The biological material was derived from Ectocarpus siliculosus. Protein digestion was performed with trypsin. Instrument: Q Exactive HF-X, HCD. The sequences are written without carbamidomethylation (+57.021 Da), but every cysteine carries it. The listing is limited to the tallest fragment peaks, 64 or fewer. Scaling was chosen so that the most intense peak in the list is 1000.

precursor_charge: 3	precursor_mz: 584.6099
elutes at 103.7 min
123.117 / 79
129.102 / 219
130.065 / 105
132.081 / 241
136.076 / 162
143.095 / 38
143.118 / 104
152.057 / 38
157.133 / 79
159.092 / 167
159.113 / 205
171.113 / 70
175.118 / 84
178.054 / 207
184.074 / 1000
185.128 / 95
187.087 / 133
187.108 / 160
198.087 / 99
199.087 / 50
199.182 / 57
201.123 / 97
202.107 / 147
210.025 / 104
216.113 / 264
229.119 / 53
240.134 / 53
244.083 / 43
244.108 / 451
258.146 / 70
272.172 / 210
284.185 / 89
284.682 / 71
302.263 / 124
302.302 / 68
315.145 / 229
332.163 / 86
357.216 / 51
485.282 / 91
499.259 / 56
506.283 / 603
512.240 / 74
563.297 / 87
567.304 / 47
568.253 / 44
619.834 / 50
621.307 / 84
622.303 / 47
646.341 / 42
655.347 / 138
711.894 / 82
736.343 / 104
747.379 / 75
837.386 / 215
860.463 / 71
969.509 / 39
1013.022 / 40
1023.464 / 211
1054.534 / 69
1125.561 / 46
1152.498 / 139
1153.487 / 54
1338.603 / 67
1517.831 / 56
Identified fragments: 506.283 is y4; 244.108 is b2; 216.113 is a2; 315.145 is b3; 837.386 is y7; 1023.464 is y8; 272.172 is y2; 159.092 is imm W; 1152.498 is y9; 736.343 is y6; 621.307 is y5; 175.118 is y1; 512.240 is y8^2; 258.146 is AVS internal; 1338.603 is y11; 240.134 is AVS-18 internal; 357.216 is AVSV internal
Peptide matches:
1) GWAVSVEWTDDPHPR (secure)
Molecular formula: C79H110N22O24 | Error: +0.9 ppm | Bonds covered: 11 of 14 | Species: Ectocarpus siliculosus | Neutral mass: 1750.808 Da
Apparently also in the isolation window: IAM(ox)LAIAGHLTQQNTR (3+, m/z 585.32): 185.128 is b2; 332.163 is b3; 747.379 is y6; 860.463 is y7; 1054.534 is y9